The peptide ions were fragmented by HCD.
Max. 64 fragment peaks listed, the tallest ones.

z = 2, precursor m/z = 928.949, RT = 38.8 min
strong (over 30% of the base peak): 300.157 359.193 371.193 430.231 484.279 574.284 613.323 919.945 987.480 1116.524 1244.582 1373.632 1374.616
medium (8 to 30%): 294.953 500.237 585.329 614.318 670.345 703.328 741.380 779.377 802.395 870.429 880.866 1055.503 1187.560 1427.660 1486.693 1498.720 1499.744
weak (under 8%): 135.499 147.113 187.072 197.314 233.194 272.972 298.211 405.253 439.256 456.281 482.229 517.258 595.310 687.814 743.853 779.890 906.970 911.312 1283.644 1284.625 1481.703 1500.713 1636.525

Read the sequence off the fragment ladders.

For precursor m/z 928.949 and charge 2+: neutral mass 1855.883 Da.

Reading the y ions from the C-terminus, with water plus a proton (19.018) as the start:
y1 147.113: +128.095 = K
y3 359.193: +212.080 = possibly D + P
y4 430.231: +71.038 = A
y5 517.258: +87.027 = S
y6 574.284: +57.026 = G
y7 703.328: +129.044 = E
y8 802.395: +99.067 = V
y10 987.480: +185.085 = possibly A + N, or G + Q
y11 1116.524: +129.044 = E
y12 1187.560: +71.036 = A
y13 1244.582: +57.022 = G
y14 1373.632: +129.050 = E
Step from the last y ion to MH+: 483.26 = a stretch that the mass alone does not identify

b ladder from the N-terminus, baseline proton = 1.007:
b(n) 187.072: +186.065 = possibly W, or A + D, or E + G
b(n) 300.157: +113.085 = L/I
b(n) 371.193: +71.036 = A
b(n) 484.279: +113.086 = L/I
b(n) 613.323: +129.044 = E
b(n) 670.345: +57.022 = G
b(n) 741.380: +71.035 = A
b(n) 870.429: +129.049 = E
b(n) 1055.503: +185.074 = possibly A + N, or G + Q
b(n) 1427.660: +372.157 = a mass that would fit W + W

Combined: [186.065 Da]LALEGAE[185.074 Da]VEGSA[212.080 Da]K. These steps give only the mass of each gap. Mass does not tell L from I, so L stands for either.

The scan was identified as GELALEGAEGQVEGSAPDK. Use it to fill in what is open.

GE weighs 186.064, for the gap of 186.065.
GQ weighs 185.080, for the gap of 185.074.
PD weighs 212.080, for the gap of 212.080.
Calculated mass 1855.880 Da; observed 1855.883 Da.

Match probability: 0.99
Fragment matches:
y1	147.11
b2	187.07
int LAL	298.21
b3	300.16
y3	359.19
b4	371.19
y4	430.23
a5	456.28
b5	484.28
y5-17	500.24
y5	517.26
y6	574.28
a6	585.33
b6-18	595.31
b6	613.32
b7	670.35
y7	703.33
b8	741.38
y15^2	743.85
y16^2	779.38
y8	802.40
b9	870.43
parent-18^2	919.95
y10	987.48
b11	1055.50
y11	1116.52
y12	1187.56
y13	1244.58
y14	1373.63
b15	1427.66
y15	1486.69
b16	1498.72